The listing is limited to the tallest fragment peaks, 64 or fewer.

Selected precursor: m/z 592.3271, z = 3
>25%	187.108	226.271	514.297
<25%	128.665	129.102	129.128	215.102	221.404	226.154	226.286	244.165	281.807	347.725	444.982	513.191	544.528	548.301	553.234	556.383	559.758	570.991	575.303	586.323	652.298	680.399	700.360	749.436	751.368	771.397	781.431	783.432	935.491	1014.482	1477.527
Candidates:
* DVSNHVVLAM(ox)HALKPK [99%]
Elemental formula: C78H131N23O22S
Calculated mass: 1773.9560 Da
Precursor error: +2.0 ppm
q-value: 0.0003
Protein's organism: Chlamydomonas reinhardtii
Fragment ions: y1-H2O at 129.102, a2 at 187.108, b2 at 215.102, y2-H2O at 226.154, y2 at 244.165, b5 at 553.234, y5 at 556.383, precursor-CH4SO^3 at 570.991, precursor-H2O^3 at 586.323, b6 at 652.298, y12^2 at 680.399, b7 at 751.368, b9 at 935.491

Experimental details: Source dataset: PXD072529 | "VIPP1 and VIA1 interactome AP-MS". Species listed for the study: Synechocystis sp. PCC 6803 and Chlamydomonas reinhardtii. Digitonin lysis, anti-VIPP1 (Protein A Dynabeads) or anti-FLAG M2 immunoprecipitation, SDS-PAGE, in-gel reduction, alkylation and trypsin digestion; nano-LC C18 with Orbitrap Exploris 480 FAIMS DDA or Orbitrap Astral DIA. Conditions of this sample: extract: co-immunoprecipitation eluate, in-gel trypsin digest. The proteins had been digested by trypsin. Fragmentation mode: HCD.